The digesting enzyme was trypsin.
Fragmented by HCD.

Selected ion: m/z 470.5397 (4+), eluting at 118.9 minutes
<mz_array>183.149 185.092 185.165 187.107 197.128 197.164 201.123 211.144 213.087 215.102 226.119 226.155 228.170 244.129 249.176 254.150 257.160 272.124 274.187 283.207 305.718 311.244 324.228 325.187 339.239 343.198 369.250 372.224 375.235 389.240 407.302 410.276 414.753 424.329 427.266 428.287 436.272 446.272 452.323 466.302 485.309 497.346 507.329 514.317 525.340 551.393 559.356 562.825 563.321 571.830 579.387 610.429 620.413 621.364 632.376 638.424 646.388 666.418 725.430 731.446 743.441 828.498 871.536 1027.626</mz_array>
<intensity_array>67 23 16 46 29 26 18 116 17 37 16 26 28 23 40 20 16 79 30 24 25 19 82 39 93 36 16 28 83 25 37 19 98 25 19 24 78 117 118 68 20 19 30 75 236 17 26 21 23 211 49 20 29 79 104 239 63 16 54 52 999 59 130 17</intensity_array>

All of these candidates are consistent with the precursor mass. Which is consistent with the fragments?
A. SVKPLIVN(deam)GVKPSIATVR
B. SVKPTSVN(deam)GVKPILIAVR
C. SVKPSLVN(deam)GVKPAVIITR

A
Matched b and y ion counts: 17 for A, 3 for B and 1 for C.

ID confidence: high, 99%
Labelled peaks:
743.441 → y7
638.424 → b6
525.340 → b5
571.830 → y11++
871.536 → y8
452.323 → KPLI internal
446.272 → y4
211.144 → PL internal
339.239 → KPL internal
375.235 → y3
324.228 → PLI internal
621.364 → y12++
272.124 → VN(deam)G internal
436.272 → y8++
514.317 → y10++
183.149 → PL-CO internal
646.388 → y6
725.430 → y7-H2O
187.107 → b2
215.102 → VN(deam) internal
274.187 → y2
507.329 → b5-H2O
620.413 → b6-H2O
372.224 → y7++
228.170 → VK internal
559.356 → y5
226.155 → KP internal
185.092 → PS internal
563.321 → y11-NH3++
562.825 → y11-H2O++
610.429 → a6
427.266 → y8-H2O++
497.346 → a5
201.123 → SI internal
1027.626 → y10
257.160 → y2-NH3
369.250 → b7++